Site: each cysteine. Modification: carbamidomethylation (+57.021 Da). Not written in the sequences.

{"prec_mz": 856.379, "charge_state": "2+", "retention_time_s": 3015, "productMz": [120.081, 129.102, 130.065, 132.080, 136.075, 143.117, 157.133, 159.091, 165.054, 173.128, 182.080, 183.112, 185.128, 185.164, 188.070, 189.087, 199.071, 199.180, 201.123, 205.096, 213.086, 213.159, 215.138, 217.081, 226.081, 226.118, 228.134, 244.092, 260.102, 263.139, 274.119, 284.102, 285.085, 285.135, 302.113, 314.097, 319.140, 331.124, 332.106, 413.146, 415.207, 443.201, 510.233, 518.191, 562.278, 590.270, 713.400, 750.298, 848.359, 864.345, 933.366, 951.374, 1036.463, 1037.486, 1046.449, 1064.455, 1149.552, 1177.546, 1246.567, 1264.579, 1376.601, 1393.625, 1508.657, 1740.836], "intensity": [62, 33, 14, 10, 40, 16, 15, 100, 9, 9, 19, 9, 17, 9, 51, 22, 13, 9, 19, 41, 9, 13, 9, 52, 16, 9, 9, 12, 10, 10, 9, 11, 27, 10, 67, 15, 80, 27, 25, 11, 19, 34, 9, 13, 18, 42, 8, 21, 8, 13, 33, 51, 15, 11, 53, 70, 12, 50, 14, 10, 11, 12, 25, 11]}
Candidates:
#1 TGFHFCGGSLISENW, 0.99
Mods: only the fixed ones; Chemical formula: C77H106N20O23S; Monoisotopic mass: 1710.7460 Da; Matched intensity: 67%
What each peak is: 205.096: y1; 319.140: y2; 443.201: b4; 590.270: b5; 750.298: b6; 864.345: b8; 951.374: b9; 1064.455: b10; 1177.546: b11; 1264.579: b12; 1393.625: b13; 302.113: y2-NH3; 518.191: y4-NH3; 933.366: b9-H2O; 1046.449: b10-H2O; 1246.567: b12-H2O; 415.207: a4; 562.278: a5; 1036.463: a10; 1149.552: a11; 173.128: int(SL-CO); 183.112: int(SL-H2O); 189.087: int(SE-CO); 199.071: int(SE-H2O); 201.123: int(SL); 217.081: int(SE); 226.081: int(EN-H2O); 244.092: int(EN); 285.135: int(FH); 331.124: int(SEN); 120.081: imm(F); 159.091: imm(W)

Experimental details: Experimental condition: material: liver. Digested with trypsin. Fragmentation used: HCD.